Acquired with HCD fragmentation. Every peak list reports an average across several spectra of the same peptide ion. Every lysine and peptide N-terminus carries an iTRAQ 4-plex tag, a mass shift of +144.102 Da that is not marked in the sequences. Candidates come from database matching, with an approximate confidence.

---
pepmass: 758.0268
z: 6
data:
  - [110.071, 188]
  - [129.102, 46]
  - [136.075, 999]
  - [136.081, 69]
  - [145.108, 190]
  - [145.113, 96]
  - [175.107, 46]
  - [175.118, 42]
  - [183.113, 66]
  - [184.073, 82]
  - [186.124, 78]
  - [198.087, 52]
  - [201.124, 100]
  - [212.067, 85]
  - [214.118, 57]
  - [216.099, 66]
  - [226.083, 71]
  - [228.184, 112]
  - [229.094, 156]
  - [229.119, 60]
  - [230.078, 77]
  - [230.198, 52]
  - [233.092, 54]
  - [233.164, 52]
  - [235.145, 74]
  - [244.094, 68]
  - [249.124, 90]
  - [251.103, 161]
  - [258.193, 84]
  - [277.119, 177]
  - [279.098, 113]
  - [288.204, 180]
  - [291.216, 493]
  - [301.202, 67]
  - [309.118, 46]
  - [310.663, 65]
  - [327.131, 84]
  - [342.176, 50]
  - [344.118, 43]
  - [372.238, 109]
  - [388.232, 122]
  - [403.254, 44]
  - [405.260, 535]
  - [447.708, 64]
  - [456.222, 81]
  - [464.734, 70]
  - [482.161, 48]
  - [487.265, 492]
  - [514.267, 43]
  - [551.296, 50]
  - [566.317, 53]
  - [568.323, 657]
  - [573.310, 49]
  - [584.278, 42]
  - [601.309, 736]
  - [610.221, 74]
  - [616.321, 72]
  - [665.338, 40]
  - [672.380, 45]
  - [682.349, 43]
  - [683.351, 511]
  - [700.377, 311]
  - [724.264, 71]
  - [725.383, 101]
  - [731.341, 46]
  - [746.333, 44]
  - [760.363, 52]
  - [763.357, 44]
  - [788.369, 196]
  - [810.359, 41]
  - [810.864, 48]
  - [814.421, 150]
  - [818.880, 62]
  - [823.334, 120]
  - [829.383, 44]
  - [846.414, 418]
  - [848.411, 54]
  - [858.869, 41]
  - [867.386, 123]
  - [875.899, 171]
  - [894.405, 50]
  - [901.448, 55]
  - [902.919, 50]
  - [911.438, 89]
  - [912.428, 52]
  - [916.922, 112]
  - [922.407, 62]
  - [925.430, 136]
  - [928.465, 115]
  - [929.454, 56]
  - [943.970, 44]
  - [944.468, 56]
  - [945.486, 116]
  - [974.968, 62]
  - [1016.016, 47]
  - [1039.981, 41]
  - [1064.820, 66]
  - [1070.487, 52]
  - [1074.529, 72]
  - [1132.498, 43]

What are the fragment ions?
291.22 (y1+ +K) | 405.26 (y2+ +N) | 568.32 (y3+ +Y) | 683.35 (y4+ +D) | 342.18 (y4++) | 846.41 (y5+ +Y) | 945.49 (y6+ +V) | 1074.53 (y7+ +E) | 258.19 (b1+ +I) | 372.24 (b2+ +N) | 487.27 (b3+ +D) | 601.31 (b4+ +N) | 700.38 (b5+ +V) | 814.42 (b6+ +N) | 928.47 (b7+ +N) | 818.88 (b13++) | 875.90 (b14++ +N) | 925.43 (b15++ +V) | 974.97 (b16++ +V) | 1070.49 (b26+++) | 388.23 (y2-NH3+) | 551.30 (y3-NH3+) | 665.34 (y4-H2O+) | 829.38 (y5-NH3+) | 464.73 (y6-NH3++) | 584.28 (b4-NH3+) | 911.44 (b7-NH3+) | 746.33 (b12-NH3++) | 810.36 (b13-NH3++) | 867.39 (b14-NH3++) | 916.92 (b15-NH3++) | 230.20 (a1+) | 573.31 (a4+) | 672.38 (a5+) | 186.12 (int. NV-CO) | 198.09 (int. NT-H2O) | 201.12 (int. VE-CO) | 214.12 (int. NV) | 216.10 (int. NT) | 226.08 (int. EN-H2O) | 229.09 (int. NN) | 229.12 (int. VE) | 230.08 (int. ND) | 244.09 (int. EN) | 249.12 (int. FE-CO) | 251.10 (int. YD-CO) | 277.12 (int. FE) | 279.10 (int. YD) | 344.12 (int. NDN) | 482.16 (int. NDDH) | 616.32 (int. KDNN) | 110.07 (Imm-H) | 136.08 (Imm-Y) | 145.11 (cleaved tag) | 810.86 (b13-NH3++ 13C) | 912.43 (b7-NH3+ 13C) | 929.45 (b7+ 13C)

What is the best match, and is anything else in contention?
- INDNVNNVNDDHQNVVENTEGDKDNNLFEVYDYNK | very strong

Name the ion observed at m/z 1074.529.
That's y7+ at m/z 1074.529, in other words the last 7 residues (EVYDYNK), charge 1+.

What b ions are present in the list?
b1, b2, b3, b4, b5, b6, b7, b13, b14, b15, b16 and b26.

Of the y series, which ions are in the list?
y1, y2, y3, y4, y5, y6 and y7.